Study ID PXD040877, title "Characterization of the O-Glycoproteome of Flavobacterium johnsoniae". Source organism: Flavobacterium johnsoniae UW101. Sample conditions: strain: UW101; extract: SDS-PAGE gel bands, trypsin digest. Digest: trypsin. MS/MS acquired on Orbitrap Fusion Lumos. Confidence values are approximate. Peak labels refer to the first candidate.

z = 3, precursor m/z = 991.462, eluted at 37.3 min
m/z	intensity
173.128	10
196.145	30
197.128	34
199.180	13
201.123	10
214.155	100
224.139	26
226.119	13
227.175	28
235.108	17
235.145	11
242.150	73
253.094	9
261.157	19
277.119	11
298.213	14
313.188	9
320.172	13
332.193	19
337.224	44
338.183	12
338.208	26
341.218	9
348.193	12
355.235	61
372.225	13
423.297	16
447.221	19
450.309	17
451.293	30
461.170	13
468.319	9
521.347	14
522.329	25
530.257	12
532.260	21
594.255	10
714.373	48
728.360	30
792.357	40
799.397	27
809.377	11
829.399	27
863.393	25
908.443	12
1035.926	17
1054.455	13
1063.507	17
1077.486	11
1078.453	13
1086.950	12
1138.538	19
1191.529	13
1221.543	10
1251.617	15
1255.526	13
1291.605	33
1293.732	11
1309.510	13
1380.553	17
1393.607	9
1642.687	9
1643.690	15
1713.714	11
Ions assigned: 261.157: y2, 332.193: y3, 447.221: y4, 594.255: y5, 792.357: y7, 863.393: y8, 1255.526: y11, 1035.926: y19^2, 242.150: b2, 355.235: b3, 468.319: b4, 530.257: y5-CH4SO, 728.360: y7-CH4SO, 799.397: y8-CH4SO, 1077.486: y10-CH4SO, 1191.529: y11-CH4SO, 224.139: b2-H2O, 337.224: b3-H2O, 338.208: b3-NH3, 450.309: b4-H2O, 451.293: b4-NH3, 521.347: b5-H2O, 522.329: b5-NH3, 214.155: a2, 173.128: internal VT-CO, 199.180: internal IL-CO, 201.123: internal VT, 227.175: internal IL, 235.108: internal AY, 253.094: internal DH, 298.213: internal LIA, 348.193: internal IAY, 461.170: internal PTM[+15.9949]D
Rank 1: QILIAYVTGATNGYDHNYDAPTM[+15.9949]DANK (confidence 0.90)
Modifications: oxidation on M23 | Calculated mass: 2971.3658 Da | Bond coverage: 11 of 26 | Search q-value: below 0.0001 | Protein: T9SS C-terminal target domain-containing protein (Fjoh_2703, A5FGD6) | Species: Flavobacterium johnsoniae | Neutral mass: 2971.364 Da